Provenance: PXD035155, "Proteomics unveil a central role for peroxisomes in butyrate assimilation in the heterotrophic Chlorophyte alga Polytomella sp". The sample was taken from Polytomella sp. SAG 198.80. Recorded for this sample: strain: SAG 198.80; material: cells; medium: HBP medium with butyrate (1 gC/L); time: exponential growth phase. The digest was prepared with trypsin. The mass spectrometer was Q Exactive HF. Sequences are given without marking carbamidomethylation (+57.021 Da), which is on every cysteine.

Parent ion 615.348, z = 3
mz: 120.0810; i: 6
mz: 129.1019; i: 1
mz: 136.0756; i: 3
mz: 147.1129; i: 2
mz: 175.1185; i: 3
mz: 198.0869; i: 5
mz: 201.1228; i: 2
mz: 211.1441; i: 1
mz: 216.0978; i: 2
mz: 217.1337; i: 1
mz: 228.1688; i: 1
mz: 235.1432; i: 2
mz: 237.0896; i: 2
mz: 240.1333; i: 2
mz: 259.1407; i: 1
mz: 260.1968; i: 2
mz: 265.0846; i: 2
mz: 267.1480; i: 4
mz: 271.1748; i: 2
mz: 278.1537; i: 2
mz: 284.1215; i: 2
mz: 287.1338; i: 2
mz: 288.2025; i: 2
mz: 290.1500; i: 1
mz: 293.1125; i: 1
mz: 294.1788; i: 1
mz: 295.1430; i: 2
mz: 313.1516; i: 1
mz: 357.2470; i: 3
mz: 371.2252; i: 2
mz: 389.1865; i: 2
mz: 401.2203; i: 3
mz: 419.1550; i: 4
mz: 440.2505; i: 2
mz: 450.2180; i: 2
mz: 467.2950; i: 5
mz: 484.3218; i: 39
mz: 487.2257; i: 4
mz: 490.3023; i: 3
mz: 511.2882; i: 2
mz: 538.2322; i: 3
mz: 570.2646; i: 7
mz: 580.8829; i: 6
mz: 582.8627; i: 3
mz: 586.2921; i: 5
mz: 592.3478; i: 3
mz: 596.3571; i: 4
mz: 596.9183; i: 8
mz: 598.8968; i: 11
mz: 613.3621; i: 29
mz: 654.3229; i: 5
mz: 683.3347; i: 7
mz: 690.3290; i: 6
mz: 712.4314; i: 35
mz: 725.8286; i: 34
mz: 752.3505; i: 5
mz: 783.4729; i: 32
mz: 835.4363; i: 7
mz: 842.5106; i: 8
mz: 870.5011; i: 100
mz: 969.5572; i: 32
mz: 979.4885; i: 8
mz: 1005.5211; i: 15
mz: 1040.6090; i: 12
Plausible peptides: {"GSAAFAVSLAVSAVEPVLR": "99%"}
Mods: none; Molecular formula: C83H138N22O25; Cleavages seen: 11 of 18; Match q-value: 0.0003; From protein: Alpha-glucan water dikinase phosphohistidine-like domain-containing protein (PPAR00522_LOCUS11336, A0A7S0UXT4); Position in protein: 112-130; Measured neutral mass: 1843.022 Da
Ions assigned: y_8 870.5011, y_4 484.3218, y_6 712.4314, y_9 969.5572, y_7 783.4729, y_5 613.3621, y_10 1040.6090, imm(F) 120.0810, b_3-H2O 198.0869, y_4-NH3 467.2950, b_7-H2O 586.2921, b_6-H2O 487.2257, y_1 175.1185, y_2-NH3 271.1748, y_2 288.2025, b_4 287.1338, SL internal 201.1228, AVSL internal 371.2252, b_3 216.0978, AAF internal 290.1500, a_4 259.1407